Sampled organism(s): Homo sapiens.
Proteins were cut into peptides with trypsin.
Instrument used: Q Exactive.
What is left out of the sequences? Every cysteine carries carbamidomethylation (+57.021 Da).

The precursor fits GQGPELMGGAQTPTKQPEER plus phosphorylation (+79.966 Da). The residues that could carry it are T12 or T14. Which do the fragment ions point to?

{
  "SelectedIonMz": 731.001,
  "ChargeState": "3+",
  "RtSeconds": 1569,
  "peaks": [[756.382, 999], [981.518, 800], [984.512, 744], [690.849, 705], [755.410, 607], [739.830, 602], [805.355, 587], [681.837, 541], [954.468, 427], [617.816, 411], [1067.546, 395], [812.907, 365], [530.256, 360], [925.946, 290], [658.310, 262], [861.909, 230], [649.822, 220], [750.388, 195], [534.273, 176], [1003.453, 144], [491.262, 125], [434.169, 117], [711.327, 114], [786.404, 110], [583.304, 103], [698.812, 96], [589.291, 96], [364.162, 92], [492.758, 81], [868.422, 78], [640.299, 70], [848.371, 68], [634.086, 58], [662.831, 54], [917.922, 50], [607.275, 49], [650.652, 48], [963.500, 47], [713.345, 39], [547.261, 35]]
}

The position is T12, as in GQGPELMGGAQT(ph)PTKQPEER. The signal assigned to y(8) 2+ at 492.758 and y(8) at 984.512 is compatible with T12 and not with T14.

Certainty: 99%
Ions assigned: 492.758: y(8) 2+; 530.256: y(4); 534.273: y(9)-H3PO4 2+; 640.299: y(5)-H2O; 658.310: y(5); 690.849: y(13)-H3PO4 2+; 711.327: y(12) 2+; 739.830: y(13) 2+; 756.382: y(14)-H3PO4 2+; 786.404: y(6); 805.355: y(14) 2+; 812.907: y(15)-H3PO4 2+; 861.909: y(15) 2+; 917.922: y(16)-NH3 2+; 925.946: y(17)-H3PO4 2+; 954.468: y(18)-H3PO4 2+; 984.512: y(8); 1003.453: y(18) 2+; 1067.546: y(9)-H3PO4